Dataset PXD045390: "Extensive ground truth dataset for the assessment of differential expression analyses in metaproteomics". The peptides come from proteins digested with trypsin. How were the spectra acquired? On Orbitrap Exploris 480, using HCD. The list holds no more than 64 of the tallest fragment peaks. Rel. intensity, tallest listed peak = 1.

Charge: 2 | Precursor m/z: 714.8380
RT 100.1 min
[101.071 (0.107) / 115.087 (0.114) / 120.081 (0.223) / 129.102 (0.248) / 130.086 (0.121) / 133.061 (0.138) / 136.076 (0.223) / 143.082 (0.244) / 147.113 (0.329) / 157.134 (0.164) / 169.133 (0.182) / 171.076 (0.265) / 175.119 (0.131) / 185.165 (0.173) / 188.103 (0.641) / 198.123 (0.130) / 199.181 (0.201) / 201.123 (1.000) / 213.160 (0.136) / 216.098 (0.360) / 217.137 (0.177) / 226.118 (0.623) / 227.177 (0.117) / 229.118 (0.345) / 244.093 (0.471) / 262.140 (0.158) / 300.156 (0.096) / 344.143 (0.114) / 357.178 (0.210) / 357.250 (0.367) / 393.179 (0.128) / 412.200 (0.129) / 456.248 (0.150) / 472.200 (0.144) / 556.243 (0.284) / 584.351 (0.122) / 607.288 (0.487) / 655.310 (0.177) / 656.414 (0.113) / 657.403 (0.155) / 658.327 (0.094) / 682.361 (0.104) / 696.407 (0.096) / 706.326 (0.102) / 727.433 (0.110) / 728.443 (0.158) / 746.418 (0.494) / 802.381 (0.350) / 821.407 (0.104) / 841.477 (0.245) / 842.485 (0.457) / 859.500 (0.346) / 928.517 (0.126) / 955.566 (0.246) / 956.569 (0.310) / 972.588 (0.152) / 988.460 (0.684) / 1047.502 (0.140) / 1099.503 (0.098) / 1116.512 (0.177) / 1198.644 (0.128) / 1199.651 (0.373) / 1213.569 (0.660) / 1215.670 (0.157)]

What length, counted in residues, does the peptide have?
Residue count: 11.

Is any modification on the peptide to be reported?
No, none.

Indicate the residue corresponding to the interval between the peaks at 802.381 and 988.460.
That is a gap of 186.079, so it matches tryptophan (W) (residue mass 186.079).

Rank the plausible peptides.
NTPQWFVYMDK
Reliability: confident, 99%

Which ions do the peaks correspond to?
101.071 imm(Q); 120.081 imm(F); 129.102 y1-H2O; 130.086 y1-NH3; 136.076 imm(Y); 147.113 y1; 188.103 a2; 216.098 b2; 262.140 y2; 393.179 y3; 412.200 int(PQW); 556.243 y4; 607.288 y9²⁺; 655.310 y5; 706.326 precursor-NH3²⁺; 802.381 y6; 988.460 y7; 1099.503 y8-NH3; 1116.512 y8; 1213.569 y9
Likely interfering peptide: IVNELIGTISNVR (2+), giving 175.119 y1; 213.160 b2; 456.248 b4; 746.418 y7; 859.500 y8; 972.588 y9; 1215.670 y11